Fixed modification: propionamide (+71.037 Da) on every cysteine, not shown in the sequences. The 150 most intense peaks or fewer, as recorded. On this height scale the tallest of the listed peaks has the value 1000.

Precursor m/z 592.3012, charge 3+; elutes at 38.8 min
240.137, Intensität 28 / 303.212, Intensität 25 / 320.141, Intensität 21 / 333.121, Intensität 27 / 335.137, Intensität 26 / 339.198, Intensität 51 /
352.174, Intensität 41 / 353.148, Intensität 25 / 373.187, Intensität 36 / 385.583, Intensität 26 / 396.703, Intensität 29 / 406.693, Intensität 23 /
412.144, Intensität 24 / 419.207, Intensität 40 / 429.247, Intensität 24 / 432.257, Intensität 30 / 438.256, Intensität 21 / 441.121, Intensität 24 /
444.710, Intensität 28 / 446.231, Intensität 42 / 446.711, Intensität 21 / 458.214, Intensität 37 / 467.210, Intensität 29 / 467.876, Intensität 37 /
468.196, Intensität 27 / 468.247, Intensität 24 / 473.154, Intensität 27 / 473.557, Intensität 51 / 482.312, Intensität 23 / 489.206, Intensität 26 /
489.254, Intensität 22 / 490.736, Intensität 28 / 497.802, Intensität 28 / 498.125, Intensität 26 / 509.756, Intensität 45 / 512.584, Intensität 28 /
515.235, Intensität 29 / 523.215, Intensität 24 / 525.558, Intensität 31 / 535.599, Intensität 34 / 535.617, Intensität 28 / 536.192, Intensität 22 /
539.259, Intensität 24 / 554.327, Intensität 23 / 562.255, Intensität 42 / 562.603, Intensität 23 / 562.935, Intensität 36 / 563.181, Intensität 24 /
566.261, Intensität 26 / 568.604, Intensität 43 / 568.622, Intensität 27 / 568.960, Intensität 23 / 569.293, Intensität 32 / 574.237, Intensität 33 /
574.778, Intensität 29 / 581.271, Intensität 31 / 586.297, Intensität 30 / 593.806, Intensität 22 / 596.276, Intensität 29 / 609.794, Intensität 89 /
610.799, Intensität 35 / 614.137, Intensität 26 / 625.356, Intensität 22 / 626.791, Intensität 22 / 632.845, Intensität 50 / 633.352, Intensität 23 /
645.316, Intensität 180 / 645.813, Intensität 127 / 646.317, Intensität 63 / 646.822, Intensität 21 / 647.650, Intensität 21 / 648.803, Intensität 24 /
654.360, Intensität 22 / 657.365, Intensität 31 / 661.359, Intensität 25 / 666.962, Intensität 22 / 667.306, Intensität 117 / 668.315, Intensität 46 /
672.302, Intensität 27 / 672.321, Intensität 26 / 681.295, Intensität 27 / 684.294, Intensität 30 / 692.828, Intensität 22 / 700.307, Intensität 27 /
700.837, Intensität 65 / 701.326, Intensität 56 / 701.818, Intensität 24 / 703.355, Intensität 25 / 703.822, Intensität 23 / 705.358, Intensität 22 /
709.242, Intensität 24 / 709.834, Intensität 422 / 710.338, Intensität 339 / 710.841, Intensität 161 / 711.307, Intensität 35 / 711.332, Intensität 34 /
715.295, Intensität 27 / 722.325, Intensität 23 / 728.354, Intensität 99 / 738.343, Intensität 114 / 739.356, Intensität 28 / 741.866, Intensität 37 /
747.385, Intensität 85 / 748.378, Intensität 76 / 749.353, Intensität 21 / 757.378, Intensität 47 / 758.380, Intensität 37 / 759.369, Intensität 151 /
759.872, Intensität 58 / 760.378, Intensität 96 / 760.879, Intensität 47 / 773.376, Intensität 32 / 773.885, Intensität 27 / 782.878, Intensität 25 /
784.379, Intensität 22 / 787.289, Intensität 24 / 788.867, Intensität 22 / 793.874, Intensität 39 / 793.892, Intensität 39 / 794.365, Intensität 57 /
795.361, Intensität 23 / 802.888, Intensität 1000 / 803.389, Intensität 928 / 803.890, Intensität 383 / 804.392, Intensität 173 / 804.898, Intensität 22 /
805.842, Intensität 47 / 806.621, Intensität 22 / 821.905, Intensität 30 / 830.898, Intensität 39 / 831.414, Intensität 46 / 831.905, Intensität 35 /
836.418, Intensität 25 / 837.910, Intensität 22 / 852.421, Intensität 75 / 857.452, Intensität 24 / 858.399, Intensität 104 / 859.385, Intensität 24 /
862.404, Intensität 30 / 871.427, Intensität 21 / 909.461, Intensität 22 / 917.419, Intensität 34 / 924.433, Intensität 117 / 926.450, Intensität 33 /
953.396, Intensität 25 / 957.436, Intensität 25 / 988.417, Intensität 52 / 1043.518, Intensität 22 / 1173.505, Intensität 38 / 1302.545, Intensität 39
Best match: AVSVEAAERDWEEKR
How sure: confident
Modified residues: none; Calculated mass: 1773.8646 Da; Precursor error: +9.7 ppm; Bonds covered: 11 of 14; Protein match: SRC kinase signaling inhibitor 1 (SRCIN1, Q9C0H9); Protein's organism: Homo sapiens; Precursor neutral mass: 1773.882 Da; Order not shown by the fragments: A7-E8, W11-E12, K14-R15
Fragment annotation:
y13^2 802.89
y13^2+i 803.39
y11^2 709.83
y13^2+2i 803.89
y11^2+i 710.34
y10^2 645.32
y13^2+3i 804.39
y11^2+2i 710.84
y12^2 759.37
y10^2+i 645.81
y12^2+2i 760.38
y9^2 609.79
y5 747.39
y14^2 852.42
y11-H2O^2 700.84
y10^2+2i 646.32
y12^2+i 759.87
y13-NH3^2 794.37
y11-NH3^2 701.33
b4-H2O 339.20
b8 757.38
y12^2+3i 760.88
y7^2 509.76
y13-H2O^2 793.87
b8+i 758.38
RDW internal 458.21
y3 432.26
y6 862.40
prec-H2O^3 586.30
b8-H2O 739.36
b3-H2O 240.14
b12^2 672.32
y2 303.21
b5-H2O 468.25
y10^2+3i 646.82

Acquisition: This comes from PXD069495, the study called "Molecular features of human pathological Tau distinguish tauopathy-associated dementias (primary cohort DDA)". Derived from Homo sapiens. Protein cleavage by trypsin. The mass spectrometer used for acquisition was timsTOF Pro.